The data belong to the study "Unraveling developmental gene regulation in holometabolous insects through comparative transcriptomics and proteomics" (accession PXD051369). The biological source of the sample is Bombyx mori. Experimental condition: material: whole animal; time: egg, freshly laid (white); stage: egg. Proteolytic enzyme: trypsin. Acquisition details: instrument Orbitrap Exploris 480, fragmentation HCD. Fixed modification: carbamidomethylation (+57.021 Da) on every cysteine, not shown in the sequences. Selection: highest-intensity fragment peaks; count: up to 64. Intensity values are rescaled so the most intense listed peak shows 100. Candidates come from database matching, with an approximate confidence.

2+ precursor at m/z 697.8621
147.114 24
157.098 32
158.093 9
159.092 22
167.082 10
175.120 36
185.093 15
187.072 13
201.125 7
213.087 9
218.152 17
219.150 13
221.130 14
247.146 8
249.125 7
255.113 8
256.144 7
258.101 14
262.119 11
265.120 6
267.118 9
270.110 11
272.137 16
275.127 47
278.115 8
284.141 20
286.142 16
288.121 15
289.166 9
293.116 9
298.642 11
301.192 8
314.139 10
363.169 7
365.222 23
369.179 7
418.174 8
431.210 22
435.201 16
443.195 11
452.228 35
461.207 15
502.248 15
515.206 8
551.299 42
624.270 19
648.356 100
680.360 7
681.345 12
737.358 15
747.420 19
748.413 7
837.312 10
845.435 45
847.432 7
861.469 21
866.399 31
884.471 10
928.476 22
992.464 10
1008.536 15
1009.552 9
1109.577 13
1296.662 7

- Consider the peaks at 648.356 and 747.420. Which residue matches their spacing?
  The residue matching the gap of 99.064 is valine (V), residue mass 99.068.

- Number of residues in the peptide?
  12 residues long.

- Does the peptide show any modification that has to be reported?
  No, none.

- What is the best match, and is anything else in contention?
  VGETFNVPWFAK [firm, 99%]

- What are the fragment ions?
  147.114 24 y1
157.098 32 b2
158.093 9 ?
159.092 22 W immonium
167.082 10 ?
175.120 36 ?
185.093 15 ?
187.072 13 ?
201.125 7 y2-NH3
213.087 9 ?
218.152 17 y2
219.150 13 ?
221.130 14 ?
247.146 8 ?
249.125 7 ?
255.113 8 ?
256.144 7 ?
258.101 14 ?
262.119 11 ?
265.120 6 ?
267.118 9 ?
270.110 11 int(GET-H2O)
272.137 16 ?
275.127 47 ?
278.115 8 ?
284.141 20 ?
286.142 16 b3
288.121 15 int(GET)
289.166 9 ?
293.116 9 ?
298.642 11 ?
301.192 8 ?
314.139 10 ?
363.169 7 int(TFN)
365.222 23 y3
369.179 7 b4-H2O
418.174 8 ?
431.210 22 int(PWF)
435.201 16 ?
443.195 11 ?
452.228 35 ?
461.207 15 ?
502.248 15 int(PWFA)
515.206 8 ?
551.299 42 y4
624.270 19 ?
648.356 100 y5
680.360 7 ?
681.345 12 ?
737.358 15 ?
747.420 19 y6
748.413 7 ?
837.312 10 ?
845.435 45 ?
847.432 7 ?
861.469 21 y7
866.399 31 ?
884.471 10 ?
928.476 22 ?
992.464 10 ?
1008.536 15 y8
1009.552 9 ?
1109.577 13 y9
1296.662 7 ?